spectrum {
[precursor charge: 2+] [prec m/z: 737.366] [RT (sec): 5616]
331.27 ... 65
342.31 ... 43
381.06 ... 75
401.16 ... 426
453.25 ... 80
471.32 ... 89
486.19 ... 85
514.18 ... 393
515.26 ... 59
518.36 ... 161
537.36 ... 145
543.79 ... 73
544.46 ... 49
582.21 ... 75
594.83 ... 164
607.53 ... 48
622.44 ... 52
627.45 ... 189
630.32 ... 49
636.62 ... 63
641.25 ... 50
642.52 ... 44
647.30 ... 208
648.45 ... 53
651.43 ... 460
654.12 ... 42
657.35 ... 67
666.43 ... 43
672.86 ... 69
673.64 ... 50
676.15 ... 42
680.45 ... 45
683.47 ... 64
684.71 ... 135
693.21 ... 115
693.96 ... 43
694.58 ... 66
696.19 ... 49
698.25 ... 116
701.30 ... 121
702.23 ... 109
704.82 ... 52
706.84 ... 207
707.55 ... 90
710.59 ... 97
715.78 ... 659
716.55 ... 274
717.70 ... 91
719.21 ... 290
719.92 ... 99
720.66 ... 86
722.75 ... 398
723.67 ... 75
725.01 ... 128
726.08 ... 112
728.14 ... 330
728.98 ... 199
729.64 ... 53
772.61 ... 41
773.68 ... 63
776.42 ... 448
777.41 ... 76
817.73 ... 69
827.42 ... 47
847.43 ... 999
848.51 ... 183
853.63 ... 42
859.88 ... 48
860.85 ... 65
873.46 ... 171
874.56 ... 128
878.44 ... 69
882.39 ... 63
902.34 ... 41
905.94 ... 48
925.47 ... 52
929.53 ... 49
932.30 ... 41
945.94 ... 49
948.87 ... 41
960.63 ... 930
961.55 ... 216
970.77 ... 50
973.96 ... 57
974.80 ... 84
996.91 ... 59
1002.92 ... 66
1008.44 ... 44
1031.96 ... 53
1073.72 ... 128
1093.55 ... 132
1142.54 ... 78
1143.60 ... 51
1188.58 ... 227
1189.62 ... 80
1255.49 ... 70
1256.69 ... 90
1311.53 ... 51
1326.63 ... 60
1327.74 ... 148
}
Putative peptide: (carb)-EIDILAEEHYAK
Chance of being right: 0.90
Modified residues: carbamylation on the N-terminus; Chemical formula: C65H100N16O23; Explained intensity: 50%; Protein: 4-hydroxy-3-methylbut-2-en-1-yl diphosphate synthase (flavodoxin) (ispG, P54482); Location: 351-362; Observed mass: 1472.717 Da; Order not fixed by the main ion series: none
Fragment annotation: b3 = 401.16, a4 = 486.19, b4 = 514.18, b4 M+1 = 515.26, y4 = 518.36, y9(2+) = 537.36, y10(2+) = 594.83, b5 = 627.45, y5-NH3 = 630.32, y5 = 647.30, y5 M+1 = 648.45, y11(2+) = 651.43, b6-H2O = 680.45, b6 = 698.25, p-H2O(2+) = 728.14, y6 = 776.42, y6 M+1 = 777.41, b7 = 827.42, y7 = 847.43, y7 M+1 = 848.51, y8 = 960.63, y8 M+1 = 961.55, y9 = 1073.72, b9 = 1093.55, y10 = 1188.58, y10 M+1 = 1189.62, b10 = 1256.69, b11 = 1327.74

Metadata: The sample was sourced from Bacillus subtilis subsp. subtilis str. 168. Recorded for this sample: strain: 168 trp+; material: cells; extract: Lys-C digest; method: LTQ Orbitrap Elite, CID. The spectra were recorded with CID fragmentation. Low-resolution MS/MS; allow 0.5 m/z on fragment masses.